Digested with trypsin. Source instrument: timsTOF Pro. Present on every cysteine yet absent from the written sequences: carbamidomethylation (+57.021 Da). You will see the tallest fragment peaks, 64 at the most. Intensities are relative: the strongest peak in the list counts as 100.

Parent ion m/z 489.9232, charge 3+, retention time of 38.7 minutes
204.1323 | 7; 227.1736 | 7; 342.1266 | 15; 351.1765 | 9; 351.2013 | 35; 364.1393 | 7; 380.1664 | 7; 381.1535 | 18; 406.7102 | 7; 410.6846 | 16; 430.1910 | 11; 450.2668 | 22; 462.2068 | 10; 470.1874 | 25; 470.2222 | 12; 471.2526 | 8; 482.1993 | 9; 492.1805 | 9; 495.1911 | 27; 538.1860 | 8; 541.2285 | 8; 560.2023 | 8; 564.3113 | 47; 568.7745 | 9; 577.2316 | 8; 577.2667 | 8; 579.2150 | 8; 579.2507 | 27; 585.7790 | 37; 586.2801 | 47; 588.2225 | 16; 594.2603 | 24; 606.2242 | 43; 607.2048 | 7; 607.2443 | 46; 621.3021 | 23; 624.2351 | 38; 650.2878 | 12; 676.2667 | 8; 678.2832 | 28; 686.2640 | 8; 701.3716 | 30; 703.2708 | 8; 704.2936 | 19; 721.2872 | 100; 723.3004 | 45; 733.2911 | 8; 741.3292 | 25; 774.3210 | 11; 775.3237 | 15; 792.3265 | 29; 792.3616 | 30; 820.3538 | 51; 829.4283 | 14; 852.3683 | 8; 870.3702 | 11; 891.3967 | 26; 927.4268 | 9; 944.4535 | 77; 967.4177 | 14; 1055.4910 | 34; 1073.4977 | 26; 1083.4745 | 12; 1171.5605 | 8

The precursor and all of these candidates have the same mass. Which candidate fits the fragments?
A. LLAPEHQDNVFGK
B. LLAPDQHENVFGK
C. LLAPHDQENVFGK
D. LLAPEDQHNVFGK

D, sequence LLAPEDQHNVFGK.

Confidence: 99%
What each peak is: 204.13 is y2, 227.17 is b2, 342.13 is int PED, 351.18 is int HNV, 351.20 is y3, 380.17 is int QHN, 450.27 is y4, 470.19 is int PEDQ, 495.19 is int DQHN, 564.31 is y5, 577.27 is y10-NH3²⁺, 585.78 is y10²⁺, 586.28 is y10²⁺ 13C, 607.24 is int PEDQH, 621.30 is y11²⁺, 701.37 is y6, 721.29 is int PEDQHN, 829.43 is y7, 927.43 is y8-NH3, 944.45 is y8, 1055.49 is y9-H2O, 1073.50 is y9